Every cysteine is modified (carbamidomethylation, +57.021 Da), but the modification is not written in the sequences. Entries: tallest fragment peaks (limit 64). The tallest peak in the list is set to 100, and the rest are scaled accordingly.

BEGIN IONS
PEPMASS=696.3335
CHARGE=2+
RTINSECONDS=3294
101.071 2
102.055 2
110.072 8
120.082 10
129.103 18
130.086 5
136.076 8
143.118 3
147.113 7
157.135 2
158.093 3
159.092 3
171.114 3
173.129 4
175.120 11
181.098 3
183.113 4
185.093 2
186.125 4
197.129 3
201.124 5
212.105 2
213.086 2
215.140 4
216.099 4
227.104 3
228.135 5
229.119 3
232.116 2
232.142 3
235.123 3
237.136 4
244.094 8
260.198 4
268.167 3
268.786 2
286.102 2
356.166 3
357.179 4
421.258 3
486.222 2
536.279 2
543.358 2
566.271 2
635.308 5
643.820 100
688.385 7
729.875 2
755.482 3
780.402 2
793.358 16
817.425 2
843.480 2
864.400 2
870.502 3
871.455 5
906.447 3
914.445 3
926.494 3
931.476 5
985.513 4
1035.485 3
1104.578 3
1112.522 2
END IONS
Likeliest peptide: NELEIPGQ[+0.9840]YDGR (fairly confident, 90%)
Modifications: deamidation on Q8; Chemical formula: C59H90N16O23; Theoretical neutral mass: 1390.6365 Da; Precursor error: +11.5 ppm; Intensity explained: 19%; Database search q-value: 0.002; Protein: DNA-dependent protein kinase catalytic subunit (PRKDC, P78527); Residues the ladder does not order: N1-E2, P6-D10
What each peak is: 102.055 -> immonium E | 136.076 -> immonium Y | 158.093 -> y1-NH3 | 175.120 -> y1 | 216.099 -> a2 | 232.142 -> y2 | 244.094 -> b2 | 357.179 -> b3 | 486.222 -> b4 | 566.271 -> y10-NH3++ | 793.358 -> y7 | 906.447 -> y8 | 1035.485 -> y9

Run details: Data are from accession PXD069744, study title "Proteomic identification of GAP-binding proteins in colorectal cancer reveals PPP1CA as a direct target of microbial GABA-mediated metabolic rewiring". The sample was sourced from Homo sapiens. Sample details: strain: RKO; material: cell lysate; health: colorectal cancer; treatment: vehicle (DMSO). The protein sample was treated with trypsin for digestion. Instrument and fragmentation method: Orbitrap Fusion Lumos, HCD.